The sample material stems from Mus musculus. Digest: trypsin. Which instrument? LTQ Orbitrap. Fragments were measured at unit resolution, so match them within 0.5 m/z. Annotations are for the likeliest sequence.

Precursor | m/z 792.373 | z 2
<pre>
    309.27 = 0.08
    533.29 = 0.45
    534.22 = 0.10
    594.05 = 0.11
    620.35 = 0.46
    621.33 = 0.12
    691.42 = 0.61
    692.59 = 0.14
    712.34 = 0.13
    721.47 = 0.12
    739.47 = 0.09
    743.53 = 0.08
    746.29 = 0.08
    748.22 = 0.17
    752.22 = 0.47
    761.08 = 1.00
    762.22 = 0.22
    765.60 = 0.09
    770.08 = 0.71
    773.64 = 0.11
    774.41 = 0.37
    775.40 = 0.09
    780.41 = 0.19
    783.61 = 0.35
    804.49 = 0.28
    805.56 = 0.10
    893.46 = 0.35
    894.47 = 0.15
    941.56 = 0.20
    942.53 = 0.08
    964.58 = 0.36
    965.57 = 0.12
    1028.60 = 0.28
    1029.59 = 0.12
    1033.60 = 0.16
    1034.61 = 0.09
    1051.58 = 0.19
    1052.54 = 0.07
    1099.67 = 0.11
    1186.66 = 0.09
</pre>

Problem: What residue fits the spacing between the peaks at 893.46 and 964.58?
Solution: The step is 71.12; alanine (A) has residue mass 71.04 and matches it.

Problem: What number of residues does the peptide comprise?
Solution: Residue count: 17.

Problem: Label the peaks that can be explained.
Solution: 533.29: y5; 620.35: y6; 691.42: y7; 804.49: y8; 941.56: y9; 1028.60: y10; 1099.67: y11; 1186.66: y12; 594.05: y12 2+; 780.41: b9; 893.46: b10; 964.58: b11; 1051.58: b12; 309.27: b4-H2O; 1033.60: b12-H2O; 783.61: precursor-H2O 2+; 534.22: y5 isotope; 621.33: y6 isotope; 692.59: y7 isotope; 805.56: y8 isotope; 894.47: b10 isotope; 942.53: y9 isotope; 965.57: b11 isotope; 1029.59: y10 isotope; 1034.61: b12-H2O isotope; 1052.54: b12 isotope

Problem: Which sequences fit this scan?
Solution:
* (pyro)-QAGSASASHLASPSSSR (prob. 0.99)

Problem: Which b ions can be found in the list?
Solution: b9, b10, b11 and b12.

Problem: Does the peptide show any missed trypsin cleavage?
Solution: Zero missed sites.

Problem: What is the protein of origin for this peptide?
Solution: ORC ubiquitin ligase 1 (Obi1, Q8K2Y0), residues 301 to 317.